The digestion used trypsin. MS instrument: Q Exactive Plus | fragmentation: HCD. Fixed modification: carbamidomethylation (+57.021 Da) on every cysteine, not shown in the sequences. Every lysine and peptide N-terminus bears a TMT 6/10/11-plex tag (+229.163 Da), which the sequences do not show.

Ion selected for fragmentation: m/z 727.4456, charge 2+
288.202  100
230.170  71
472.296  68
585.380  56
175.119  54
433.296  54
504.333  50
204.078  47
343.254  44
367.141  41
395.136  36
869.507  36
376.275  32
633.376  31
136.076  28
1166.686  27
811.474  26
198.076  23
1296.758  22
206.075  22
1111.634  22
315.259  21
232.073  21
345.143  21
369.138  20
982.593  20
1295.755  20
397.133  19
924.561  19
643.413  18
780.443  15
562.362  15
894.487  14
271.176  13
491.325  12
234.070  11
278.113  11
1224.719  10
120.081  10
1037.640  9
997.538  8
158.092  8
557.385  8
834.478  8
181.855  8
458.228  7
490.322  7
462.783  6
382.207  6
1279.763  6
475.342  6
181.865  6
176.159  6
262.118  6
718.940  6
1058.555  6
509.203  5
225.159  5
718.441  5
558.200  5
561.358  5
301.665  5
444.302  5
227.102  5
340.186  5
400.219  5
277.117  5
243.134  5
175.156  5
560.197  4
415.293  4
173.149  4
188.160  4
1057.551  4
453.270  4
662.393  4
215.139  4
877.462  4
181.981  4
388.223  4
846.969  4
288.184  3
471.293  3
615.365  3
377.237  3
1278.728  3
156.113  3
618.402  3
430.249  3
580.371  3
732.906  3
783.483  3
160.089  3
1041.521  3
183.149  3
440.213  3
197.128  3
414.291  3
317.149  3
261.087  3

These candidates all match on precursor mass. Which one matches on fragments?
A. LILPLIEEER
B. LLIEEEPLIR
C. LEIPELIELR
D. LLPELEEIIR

The answer is C.

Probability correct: 99%
Fragment annotation: 158.092 -> y_1-NH3, 175.119 -> y_1, 230.170 -> whole tag, 271.176 -> y_2-NH3, 288.202 -> y_2, 315.259 -> a_1, 340.186 -> internal EIP, 343.254 -> b_1, 400.219 -> y_3-NH3, 444.302 -> a_2, 453.270 -> internal IPEL, 472.296 -> b_2, 557.385 -> a_3, 585.380 -> b_3, 643.413 -> y_5, 718.441 -> precursor-H2O^2+, 718.940 -> precursor-H2O^2+ iso1, 783.483 -> a_5, 811.474 -> b_5, 869.507 -> y_7, 924.561 -> b_6, 982.593 -> y_8, 1037.640 -> b_7, 1111.634 -> y_9, 1166.686 -> b_8, 1279.763 -> b_9